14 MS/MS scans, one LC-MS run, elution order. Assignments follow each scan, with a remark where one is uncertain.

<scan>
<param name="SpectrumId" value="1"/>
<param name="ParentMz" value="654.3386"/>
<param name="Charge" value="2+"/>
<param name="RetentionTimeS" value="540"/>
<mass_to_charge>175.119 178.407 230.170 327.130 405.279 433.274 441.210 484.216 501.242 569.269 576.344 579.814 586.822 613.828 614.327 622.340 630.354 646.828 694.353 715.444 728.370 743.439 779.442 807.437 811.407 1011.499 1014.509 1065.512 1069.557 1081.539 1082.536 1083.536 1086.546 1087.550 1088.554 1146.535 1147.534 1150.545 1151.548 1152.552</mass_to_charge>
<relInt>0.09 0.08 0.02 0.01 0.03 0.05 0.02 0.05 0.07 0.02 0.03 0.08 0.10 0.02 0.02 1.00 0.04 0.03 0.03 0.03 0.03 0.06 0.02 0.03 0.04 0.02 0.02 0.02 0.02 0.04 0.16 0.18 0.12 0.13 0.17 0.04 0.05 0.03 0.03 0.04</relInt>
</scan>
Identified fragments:
mz,ion
175.119,y1
501.242,y5
614.327,y6
728.370,y7
433.274,b1
694.353,b3
807.437,b4
484.216,y5-NH3
811.407,y8-CH4SO
630.354,b3-CH4SO
743.439,b4-CH4SO
1069.557,b8-CH4SO
405.279,a1
779.442,a4
622.340,precursor-CH4SO^2
Peptide matches: {"(tmtpro)-QM(ox)NIPGGDR": 0.90}
Modified residues: a TMTpro tag on the N-terminus and oxidation on M2; Share of listed intensity explained: 52%; Neutral mass: 1306.663 Da

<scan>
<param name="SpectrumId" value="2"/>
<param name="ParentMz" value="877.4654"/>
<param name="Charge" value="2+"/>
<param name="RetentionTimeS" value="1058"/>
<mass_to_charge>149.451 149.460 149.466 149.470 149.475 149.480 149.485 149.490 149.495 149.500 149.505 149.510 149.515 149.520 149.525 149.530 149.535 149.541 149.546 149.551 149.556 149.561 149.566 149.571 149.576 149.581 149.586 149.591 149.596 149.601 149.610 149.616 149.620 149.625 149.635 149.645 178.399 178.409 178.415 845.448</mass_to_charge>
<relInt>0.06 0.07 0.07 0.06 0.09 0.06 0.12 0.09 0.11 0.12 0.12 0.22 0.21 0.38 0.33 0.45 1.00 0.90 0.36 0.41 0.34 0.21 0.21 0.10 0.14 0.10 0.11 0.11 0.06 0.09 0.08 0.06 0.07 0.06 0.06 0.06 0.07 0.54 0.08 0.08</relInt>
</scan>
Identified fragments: -
Peptide matches: {"(tmtpro)-GMHVC(cam)EDAVK(tmtpro)": 0.60}
Neutral mass: 1752.916 Da

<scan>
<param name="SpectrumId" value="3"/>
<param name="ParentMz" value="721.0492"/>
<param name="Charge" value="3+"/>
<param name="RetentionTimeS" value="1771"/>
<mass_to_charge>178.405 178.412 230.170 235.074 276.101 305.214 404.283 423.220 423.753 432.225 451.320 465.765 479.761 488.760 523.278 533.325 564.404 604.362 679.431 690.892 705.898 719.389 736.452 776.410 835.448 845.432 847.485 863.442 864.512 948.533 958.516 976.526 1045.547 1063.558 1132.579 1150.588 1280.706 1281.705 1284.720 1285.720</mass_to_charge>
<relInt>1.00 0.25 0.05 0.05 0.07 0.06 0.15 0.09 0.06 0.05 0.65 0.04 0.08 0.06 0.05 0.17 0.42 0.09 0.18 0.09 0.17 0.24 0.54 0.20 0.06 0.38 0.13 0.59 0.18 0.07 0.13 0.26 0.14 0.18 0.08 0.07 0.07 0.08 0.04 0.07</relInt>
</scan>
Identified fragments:
mz,ion
451.320,y1
564.404,y2
679.431,y3
736.452,y4
864.512,y5
404.283,b1
533.325,b2
604.362,b3
719.389,b4
776.410,b5
863.442,b6
976.526,b7
1063.558,b8
1150.588,b9
847.485,y5-NH3
423.753,y5-H2O^2
845.432,b6-H2O
958.516,b7-H2O
1045.547,b8-H2O
1132.579,b9-H2O
835.448,a6
948.533,a7
235.074,SM(ox) internal
276.101,M(ox)Q internal
305.214,tag ion
Peptide matches: {"(tmtpro)-VEADGSLSSM(ox)QGDLK(tmtpro)": 0.99}
Modified residues: a TMTpro tag on the N-terminus, oxidation on M10 and a TMTpro tag on K15; Share of listed intensity explained: 70%; Neutral mass: 2160.126 Da

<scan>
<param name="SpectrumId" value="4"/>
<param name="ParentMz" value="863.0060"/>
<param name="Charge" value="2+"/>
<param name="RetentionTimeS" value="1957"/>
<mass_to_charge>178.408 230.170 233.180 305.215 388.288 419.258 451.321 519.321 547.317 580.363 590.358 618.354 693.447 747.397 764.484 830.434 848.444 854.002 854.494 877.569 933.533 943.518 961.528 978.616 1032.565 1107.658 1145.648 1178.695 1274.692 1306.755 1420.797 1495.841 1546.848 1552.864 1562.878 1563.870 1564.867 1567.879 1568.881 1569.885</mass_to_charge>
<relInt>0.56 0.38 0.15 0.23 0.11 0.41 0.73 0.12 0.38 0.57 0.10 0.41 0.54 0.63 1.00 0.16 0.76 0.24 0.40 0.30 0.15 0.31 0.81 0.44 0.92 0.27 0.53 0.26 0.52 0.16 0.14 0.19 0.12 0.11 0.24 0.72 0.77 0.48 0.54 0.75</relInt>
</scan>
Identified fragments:
mz,ion
451.321,y1
580.363,y2
693.447,y3
764.484,y4
877.569,y5
978.616,y6
1107.658,y7
1178.695,y8
1306.755,y9
419.258,b1
547.317,b2
618.354,b3
747.397,b4
848.444,b5
961.528,b6
1032.565,b7
1145.648,b8
1274.692,b9
830.434,b5-H2O
943.518,b6-H2O
519.321,a2
590.358,a3
933.533,a6
854.002,precursor-H2O^2
854.494,precursor-NH3^2
305.215,tag ion
Peptide matches: {"(tmtpro)-NQAETIALEK(tmtpro)": 0.99}
Modified residues: a TMTpro tag on the N-terminus and a TMTpro tag on K10; Share of listed intensity explained: 68%; Neutral mass: 1723.997 Da

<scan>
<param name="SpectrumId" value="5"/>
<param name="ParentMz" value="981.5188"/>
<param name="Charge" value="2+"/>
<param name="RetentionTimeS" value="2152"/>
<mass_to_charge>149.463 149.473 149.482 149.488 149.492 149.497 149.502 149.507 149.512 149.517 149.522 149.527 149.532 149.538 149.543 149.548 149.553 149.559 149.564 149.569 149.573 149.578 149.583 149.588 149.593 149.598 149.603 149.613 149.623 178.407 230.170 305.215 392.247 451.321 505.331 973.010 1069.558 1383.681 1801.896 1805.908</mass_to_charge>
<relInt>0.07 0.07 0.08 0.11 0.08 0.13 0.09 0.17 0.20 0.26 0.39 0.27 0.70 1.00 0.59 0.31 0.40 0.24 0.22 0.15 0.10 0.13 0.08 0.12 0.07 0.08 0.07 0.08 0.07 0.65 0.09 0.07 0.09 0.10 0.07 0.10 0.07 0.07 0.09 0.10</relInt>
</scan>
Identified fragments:
mz,ion
451.321,y1
392.247,b1
505.331,b2
973.010,precursor-NH3^2
305.215,tag ion
Peptide matches: {"(tmtpro)-SLFSEEAANEEK(tmtpro)": 0.90}
Modified residues: a TMTpro tag on the N-terminus and a TMTpro tag on K12; Share of listed intensity explained: 6%; Neutral mass: 1961.023 Da

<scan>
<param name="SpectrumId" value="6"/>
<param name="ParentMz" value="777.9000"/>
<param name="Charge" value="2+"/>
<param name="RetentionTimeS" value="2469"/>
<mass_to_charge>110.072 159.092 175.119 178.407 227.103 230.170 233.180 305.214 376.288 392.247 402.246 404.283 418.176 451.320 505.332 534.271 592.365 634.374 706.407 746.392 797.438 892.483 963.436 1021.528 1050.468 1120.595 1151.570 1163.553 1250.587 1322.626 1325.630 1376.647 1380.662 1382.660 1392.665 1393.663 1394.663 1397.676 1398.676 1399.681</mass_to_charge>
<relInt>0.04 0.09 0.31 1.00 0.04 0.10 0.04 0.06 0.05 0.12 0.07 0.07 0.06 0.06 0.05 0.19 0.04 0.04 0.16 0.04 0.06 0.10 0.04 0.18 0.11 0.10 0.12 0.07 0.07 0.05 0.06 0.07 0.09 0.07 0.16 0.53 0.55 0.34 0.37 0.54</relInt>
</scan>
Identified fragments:
mz,ion
175.119,y1
534.271,y4
963.436,y7
1050.468,y8
1163.553,y9
392.247,b1
505.332,b2
592.365,b3
706.407,b4
892.483,b5
1021.528,b6
1120.595,b7
418.176,y3-NH3
159.092,immonium W
305.214,tag ion
Peptide matches: {"(tmtpro)-SISNWEVMER": 0.99}
Modified residues: a TMTpro tag on the N-terminus; Share of listed intensity explained: 27%; Neutral mass: 1553.785 Da

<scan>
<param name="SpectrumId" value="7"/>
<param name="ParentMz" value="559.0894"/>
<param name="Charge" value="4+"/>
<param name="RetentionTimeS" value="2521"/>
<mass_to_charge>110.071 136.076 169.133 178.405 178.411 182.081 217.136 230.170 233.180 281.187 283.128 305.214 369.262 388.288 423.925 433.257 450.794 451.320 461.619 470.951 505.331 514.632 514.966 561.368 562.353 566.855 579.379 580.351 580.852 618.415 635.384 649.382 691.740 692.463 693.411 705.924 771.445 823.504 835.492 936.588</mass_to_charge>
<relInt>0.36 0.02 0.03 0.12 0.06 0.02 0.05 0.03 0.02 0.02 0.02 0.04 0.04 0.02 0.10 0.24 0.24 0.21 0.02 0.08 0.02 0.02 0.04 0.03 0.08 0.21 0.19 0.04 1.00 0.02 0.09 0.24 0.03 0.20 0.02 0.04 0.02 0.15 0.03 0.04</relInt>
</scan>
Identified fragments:
mz,ion
451.320,y1
579.379,y2
692.463,y3
823.504,y4
936.588,y5
369.262,b1^2
450.794,b2^2
580.852,b4^2
649.382,b5^2
433.257,b5^3
705.924,b6^2
470.951,b6^3
771.445,b7^2
514.632,b7^3
561.368,y2-H2O
562.353,y2-NH3
110.071,immonium H
136.076,immonium Y
305.214,tag ion
514.966,b7^3 isotope
Peptide matches: {"(tmtpro)-K(tmtpro)YPYHLMLQK(tmtpro)": 0.99}
Modified residues: a TMTpro tag on the N-terminus, a TMTpro tag on K1 and a TMTpro tag on K10; Share of listed intensity explained: 77%; Neutral mass: 2232.328 Da

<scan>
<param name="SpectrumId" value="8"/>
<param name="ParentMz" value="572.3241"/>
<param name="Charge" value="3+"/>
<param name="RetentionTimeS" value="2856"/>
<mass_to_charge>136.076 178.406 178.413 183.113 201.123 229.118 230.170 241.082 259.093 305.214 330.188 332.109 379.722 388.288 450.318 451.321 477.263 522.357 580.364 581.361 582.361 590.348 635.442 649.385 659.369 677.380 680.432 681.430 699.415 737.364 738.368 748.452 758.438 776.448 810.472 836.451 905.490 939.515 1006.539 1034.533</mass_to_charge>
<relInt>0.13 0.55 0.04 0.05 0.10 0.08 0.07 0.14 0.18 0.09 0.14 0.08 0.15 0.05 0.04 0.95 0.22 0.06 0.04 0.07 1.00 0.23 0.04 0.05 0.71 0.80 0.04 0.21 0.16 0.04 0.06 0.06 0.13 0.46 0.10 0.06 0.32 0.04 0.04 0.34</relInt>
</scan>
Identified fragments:
mz,ion
451.321,y1
582.361,y2
681.430,y3
810.472,y4
939.515,y5
477.263,b2
590.348,b3
677.380,b4
776.448,b5
905.490,b6
1034.533,b7
659.369,b4-H2O
758.438,b5-H2O
649.385,a4
748.452,a5
1006.539,a7
183.113,LS-H2O internal
201.123,LS internal
229.118,DL internal
241.082,EE-H2O internal
259.093,EE internal
305.214,tag ion
Peptide matches: {"(tmtpro)-GDLSVEEVMK(tmtpro)": 0.99}
Modified residues: a TMTpro tag on the N-terminus and a TMTpro tag on K10; Share of listed intensity explained: 78%; Neutral mass: 1713.950 Da

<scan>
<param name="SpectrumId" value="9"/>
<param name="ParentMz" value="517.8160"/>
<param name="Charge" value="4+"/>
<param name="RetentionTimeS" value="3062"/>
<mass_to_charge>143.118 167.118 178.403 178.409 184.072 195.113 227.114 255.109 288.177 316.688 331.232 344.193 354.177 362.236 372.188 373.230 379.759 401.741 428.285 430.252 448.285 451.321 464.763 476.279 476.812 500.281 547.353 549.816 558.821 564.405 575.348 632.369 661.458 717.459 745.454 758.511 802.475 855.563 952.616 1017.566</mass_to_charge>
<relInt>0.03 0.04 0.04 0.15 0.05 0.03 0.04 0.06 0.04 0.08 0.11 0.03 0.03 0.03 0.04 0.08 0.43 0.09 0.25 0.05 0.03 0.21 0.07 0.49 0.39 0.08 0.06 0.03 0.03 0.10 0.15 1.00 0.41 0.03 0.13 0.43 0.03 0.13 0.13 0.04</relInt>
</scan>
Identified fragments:
mz,ion
451.321,y1
564.405,y2
661.458,y3
331.232,y3^2
758.511,y4
379.759,y4^2
855.563,y5
428.285,y5^2
952.616,y6
476.812,y6^2
362.236,b1
476.279,b2
575.348,b3
632.369,b4
745.454,b5
802.475,b6
1017.566,b9
448.285,a2
547.353,a3
717.459,a5
167.118,PP-CO internal
195.113,PP internal
Peptide matches: {"(tmtpro)-GNVGIGGSAVPPPPIK(tmtpro)": 0.99}
Modified residues: a TMTpro tag on the N-terminus and a TMTpro tag on K16; Share of listed intensity explained: 82%; Neutral mass: 2067.235 Da

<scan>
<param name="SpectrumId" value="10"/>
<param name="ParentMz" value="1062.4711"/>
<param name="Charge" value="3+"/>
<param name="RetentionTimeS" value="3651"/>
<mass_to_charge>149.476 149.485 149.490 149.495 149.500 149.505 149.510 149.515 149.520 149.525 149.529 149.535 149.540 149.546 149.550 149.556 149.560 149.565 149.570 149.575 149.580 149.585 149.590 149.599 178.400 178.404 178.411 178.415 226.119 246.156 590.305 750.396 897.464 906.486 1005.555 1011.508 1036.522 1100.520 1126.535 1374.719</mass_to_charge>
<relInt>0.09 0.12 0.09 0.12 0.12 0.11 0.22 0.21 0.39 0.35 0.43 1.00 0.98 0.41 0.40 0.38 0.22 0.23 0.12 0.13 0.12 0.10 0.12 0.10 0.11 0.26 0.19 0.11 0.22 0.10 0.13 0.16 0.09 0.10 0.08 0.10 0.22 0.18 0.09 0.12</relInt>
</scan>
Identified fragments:
mz,ion
246.156,y2
590.305,y5
1100.520,y9
750.396,b4
897.464,b5
1011.508,b6
1126.535,b7
1036.522,y9-CH4SO
1374.719,y12-CH4SO
Peptide matches: {"(tmtpro)-TQTDFNDM(ox)EDDDPQISYM(ox)ISAWAR": 0.90}
Modified residues: a TMTpro tag on the N-terminus, oxidation on M8 and oxidation on M18; Share of listed intensity explained: 13%; Neutral mass: 3184.391 Da

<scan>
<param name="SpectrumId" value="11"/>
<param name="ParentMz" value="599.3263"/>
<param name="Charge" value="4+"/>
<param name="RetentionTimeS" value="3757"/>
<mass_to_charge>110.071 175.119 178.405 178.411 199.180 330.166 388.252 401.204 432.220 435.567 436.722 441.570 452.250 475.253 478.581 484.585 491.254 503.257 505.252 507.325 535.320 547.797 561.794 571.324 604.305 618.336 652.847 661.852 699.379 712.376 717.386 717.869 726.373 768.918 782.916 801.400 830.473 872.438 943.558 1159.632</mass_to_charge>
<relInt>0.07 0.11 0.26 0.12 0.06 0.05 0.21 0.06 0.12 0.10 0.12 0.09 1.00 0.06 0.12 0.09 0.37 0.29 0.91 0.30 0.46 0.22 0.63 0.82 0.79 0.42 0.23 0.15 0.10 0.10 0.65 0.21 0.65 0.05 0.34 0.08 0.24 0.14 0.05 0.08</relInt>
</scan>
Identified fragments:
mz,ion
175.119,y1
432.220,y3
503.257,y4
604.305,y5
717.386,y6
830.473,y7
943.558,y8
1159.632,y10
801.400,b4
401.204,b4^2
872.438,b5
436.722,b5^2
505.252,b6^2
561.794,b7^2
618.336,b8^2
661.852,b9^2
441.570,b9^3
726.373,b10^2
484.585,b10^3
782.916,b11^2
699.379,y6-H2O
652.847,b9-H2O^2
330.166,ISE internal
110.071,immonium H
Peptide matches: {"(tmtpro)-C(cam)QHAAHIISELILTAQER": 0.99}
Modified residues: a TMTpro tag on the N-terminus and carbamidomethylation on C1; Share of listed intensity explained: 59%; Neutral mass: 2393.276 Da

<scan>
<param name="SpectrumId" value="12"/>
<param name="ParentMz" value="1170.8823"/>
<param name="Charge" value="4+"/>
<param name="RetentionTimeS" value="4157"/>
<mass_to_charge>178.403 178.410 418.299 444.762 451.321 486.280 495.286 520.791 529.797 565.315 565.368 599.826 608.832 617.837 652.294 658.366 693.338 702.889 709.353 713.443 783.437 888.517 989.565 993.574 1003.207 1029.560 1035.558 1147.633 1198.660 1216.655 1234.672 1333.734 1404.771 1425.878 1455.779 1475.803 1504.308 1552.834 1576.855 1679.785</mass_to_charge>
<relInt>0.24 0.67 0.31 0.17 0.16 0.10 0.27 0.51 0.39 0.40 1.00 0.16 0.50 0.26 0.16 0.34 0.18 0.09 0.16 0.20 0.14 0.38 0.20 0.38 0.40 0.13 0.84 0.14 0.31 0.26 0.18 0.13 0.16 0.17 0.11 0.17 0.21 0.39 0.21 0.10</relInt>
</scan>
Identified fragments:
mz,ion
451.321,y1
783.437,y4
993.574,y6
1425.878,y7
713.443,y7^2
1029.560,y14^2
1198.660,y18^2
1455.779,y24^2
1504.308,y25^2
1003.207,y25^3
1552.834,y26^2
1035.558,y26^3
418.299,b1
565.368,b2
888.517,b5
989.565,b6
1147.633,b8
1234.672,b9
1333.734,b10
1404.771,b11
1475.803,b12
1576.855,b13
1216.655,b9-H2O
Peptide matches: {"(tmtpro)-IFPPETSASVAATPPPSTASAPAAVNSSASADK(tmtpro)PLSNMK(tmtpro)": 0.90}
Modified residues: a TMTpro tag on the N-terminus, a TMTpro tag on K33 and a TMTpro tag on K39; Share of listed intensity explained: 58%; Neutral mass: 4679.500 Da

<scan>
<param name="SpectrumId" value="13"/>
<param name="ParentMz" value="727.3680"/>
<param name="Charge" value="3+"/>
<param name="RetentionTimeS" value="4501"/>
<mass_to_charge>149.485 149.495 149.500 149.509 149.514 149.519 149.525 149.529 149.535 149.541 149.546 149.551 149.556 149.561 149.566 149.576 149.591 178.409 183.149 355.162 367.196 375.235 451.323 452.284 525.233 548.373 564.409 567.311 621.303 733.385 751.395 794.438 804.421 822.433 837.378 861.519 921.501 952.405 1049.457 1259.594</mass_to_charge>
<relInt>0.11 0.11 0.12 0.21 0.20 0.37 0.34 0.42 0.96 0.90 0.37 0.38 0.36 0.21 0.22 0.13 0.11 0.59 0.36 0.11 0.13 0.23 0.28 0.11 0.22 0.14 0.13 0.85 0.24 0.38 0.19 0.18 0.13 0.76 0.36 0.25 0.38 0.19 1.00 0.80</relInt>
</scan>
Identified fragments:
mz,ion
375.235,y3
621.303,y5
837.378,y7
952.405,y8
1049.457,y9
525.233,y9^2
1259.594,y11
452.284,b1
567.311,b2
751.395,b4
822.433,b5
921.501,b6
733.385,b4-H2O
804.421,b5-H2O
794.438,a5
Peptide matches: {"(tmtpro)-FDPSAVPLPDTDMDSLR": 0.99}
Modified residues: a TMTpro tag on the N-terminus; Share of listed intensity explained: 44%; Neutral mass: 2179.082 Da

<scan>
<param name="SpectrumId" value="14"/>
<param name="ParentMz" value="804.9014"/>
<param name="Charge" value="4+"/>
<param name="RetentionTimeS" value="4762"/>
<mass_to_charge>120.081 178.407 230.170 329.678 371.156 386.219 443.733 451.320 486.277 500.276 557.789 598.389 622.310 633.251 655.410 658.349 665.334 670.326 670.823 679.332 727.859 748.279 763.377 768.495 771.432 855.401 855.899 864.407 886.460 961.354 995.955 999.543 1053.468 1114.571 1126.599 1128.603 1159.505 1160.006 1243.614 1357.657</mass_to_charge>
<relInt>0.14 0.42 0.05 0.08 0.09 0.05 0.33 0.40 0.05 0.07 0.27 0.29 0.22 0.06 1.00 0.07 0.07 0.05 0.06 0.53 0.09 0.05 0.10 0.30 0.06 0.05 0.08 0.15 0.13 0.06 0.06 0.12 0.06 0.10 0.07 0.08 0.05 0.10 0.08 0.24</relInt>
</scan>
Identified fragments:
mz,ion
451.320,y1
598.389,y2
655.410,y3
768.495,y4
658.349,b3
329.678,b3^2
771.432,b4
386.219,b4^2
886.460,b5
443.733,b5^2
999.543,b6
500.276,b6^2
1114.571,b7
557.789,b7^2
1243.614,b8
622.310,b8^2
1357.657,b9
679.332,b9^2
727.859,b10^2
763.377,b11^2
864.407,b13^2
670.326,b9-H2O^2
670.823,b9-NH3^2
855.401,b13-H2O^2
855.899,b13-NH3^2
1159.505,b19-H2O^2
1160.006,b19-NH3^2
371.156,PASD internal
633.251,PASDFD internal
120.081,immonium F
Peptide matches: {"(tmtpro)-SHELDIDENPASDFDDSGSLLGFK(tmtpro)": 0.99}
Modified residues: a TMTpro tag on the N-terminus and a TMTpro tag on K24; Share of listed intensity explained: 84%; Neutral mass: 3215.576 Da

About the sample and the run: The sample derives from Homo sapiens. The study tests whether degrading MDM2 (KTX-049, KT-253) activates p53 more potently than inhibiting it (DS-3032) in Merkel cell carcinoma. In this dataset, virus-positive MCC cell lines MKL-1 and WaGa were treated in triplicate with DMSO, KTX-049 or DS-3032 for 1 or 24 h. Their proteomes were profiled by TMT multiplexing, with each run being one fraction of a cell-line plex. Peptides were produced with trypsin as the protease. The measurements used Orbitrap Fusion Lumos as the mass spectrometer and HCD for fragmentation.